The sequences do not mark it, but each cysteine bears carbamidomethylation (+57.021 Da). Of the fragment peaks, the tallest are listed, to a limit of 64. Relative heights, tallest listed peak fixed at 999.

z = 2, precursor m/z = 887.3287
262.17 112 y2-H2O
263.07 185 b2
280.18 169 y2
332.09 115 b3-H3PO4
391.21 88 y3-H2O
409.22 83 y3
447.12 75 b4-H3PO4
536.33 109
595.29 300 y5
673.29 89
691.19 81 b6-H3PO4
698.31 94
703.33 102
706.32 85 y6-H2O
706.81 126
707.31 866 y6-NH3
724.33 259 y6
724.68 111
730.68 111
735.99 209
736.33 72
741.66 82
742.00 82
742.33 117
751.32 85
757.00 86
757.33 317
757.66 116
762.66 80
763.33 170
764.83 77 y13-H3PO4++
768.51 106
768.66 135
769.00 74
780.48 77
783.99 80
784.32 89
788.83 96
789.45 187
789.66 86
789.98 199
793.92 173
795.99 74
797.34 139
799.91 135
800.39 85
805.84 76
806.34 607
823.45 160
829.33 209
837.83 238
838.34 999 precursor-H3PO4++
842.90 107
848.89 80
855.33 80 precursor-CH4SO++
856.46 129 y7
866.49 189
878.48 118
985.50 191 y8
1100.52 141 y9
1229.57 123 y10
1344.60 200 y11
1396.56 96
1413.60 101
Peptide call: M[Oxidation]DS[Phospho]DEDEK[Label:2H(4)]EGEEEK[Label:2H(4)]
Chance of being right: 0.99
Elemental formula: C64H93[2H]8N16O38PS
Mass error: +0.3 ppm
Share of listed intensity explained: 43%
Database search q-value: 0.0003

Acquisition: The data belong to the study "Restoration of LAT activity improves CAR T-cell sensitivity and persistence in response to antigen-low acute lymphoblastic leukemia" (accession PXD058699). The sample was prepared from Homo sapiens. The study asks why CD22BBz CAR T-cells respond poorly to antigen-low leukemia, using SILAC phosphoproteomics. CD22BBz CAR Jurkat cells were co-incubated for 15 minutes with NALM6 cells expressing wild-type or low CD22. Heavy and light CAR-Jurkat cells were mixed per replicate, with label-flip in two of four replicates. Recorded for this sample: strain: Jurkat (CD22BBz CAR clone) co-incubated with NALM6; material: cells; time: 15 min co-incubation; extract: phosphopeptides (TiO2 and Fe-NTA enrichment); fraction: high pH fraction 11. Digestion enzyme: trypsin. Fragmentation: HCD; instrument: Q Exactive HF-X.